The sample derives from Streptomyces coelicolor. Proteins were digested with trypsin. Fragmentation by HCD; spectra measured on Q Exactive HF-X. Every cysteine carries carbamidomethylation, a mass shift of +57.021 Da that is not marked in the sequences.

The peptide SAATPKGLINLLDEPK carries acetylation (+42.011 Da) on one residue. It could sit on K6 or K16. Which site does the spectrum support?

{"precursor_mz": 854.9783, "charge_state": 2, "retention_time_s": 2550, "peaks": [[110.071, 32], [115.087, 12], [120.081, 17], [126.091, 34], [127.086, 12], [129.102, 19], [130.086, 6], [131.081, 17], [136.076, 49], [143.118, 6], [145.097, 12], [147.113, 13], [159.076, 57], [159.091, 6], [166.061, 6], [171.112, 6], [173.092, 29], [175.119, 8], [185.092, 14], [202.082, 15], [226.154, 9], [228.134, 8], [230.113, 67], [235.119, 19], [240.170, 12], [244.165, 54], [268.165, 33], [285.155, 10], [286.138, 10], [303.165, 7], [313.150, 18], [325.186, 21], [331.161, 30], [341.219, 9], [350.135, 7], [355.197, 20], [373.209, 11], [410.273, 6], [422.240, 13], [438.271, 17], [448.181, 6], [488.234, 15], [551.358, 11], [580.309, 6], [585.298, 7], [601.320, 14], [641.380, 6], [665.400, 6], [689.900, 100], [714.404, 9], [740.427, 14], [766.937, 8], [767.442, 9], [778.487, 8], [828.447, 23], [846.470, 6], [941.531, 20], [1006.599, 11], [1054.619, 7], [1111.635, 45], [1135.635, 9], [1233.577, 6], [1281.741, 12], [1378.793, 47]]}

Site = K6; peptide = SAATPK[Acetyl]GLINLLDEPK. y2 at 244.165, y7 at 828.447 and y10 at 1111.635: consistent with K6, not with K16.

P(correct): 0.99
Annotation: immonium K(ac)-17 (126.091) | y1-18 (129.102) | y1-17 (130.086) | a2 (131.081) | immonium K(ac) (143.118) | int. AT-28 (145.097) | y1 (147.113) | b2 (159.076) | int. GL (171.112) | int. AT (173.092) | y2-18 (226.154) | int. K[Acetyl]G (228.134) | b3 (230.113) | int. PK[Acetyl]-28 (240.170) | y2 (244.165) | int. PK[Acetyl] (268.165) | a4 (303.165) | b4-18 (313.150) | int. PK[Acetyl]G (325.186) | b4 (331.161) | int. K[Acetyl]GL (341.219) | y3-18 (355.197) | y3 (373.209) | int. PK[Acetyl]GL (438.271) | y4 (488.234) | int. PK[Acetyl]GLI (551.358) | b6-18 (580.309) | y5 (601.320) | y11(2+) (641.380) | int. PK[Acetyl]GLIN (665.400) | y12(2+) (689.900) | y6 (714.404) | y13(2+) (740.427) | y14-18(2+) (766.937) | y14-18(2+)+i (767.442) | y7 (828.447) | prec-17(2+) (846.470) | y8 (941.531) | y9 (1054.619) | y10 (1111.635) | y11 (1281.741) | y12 (1378.793)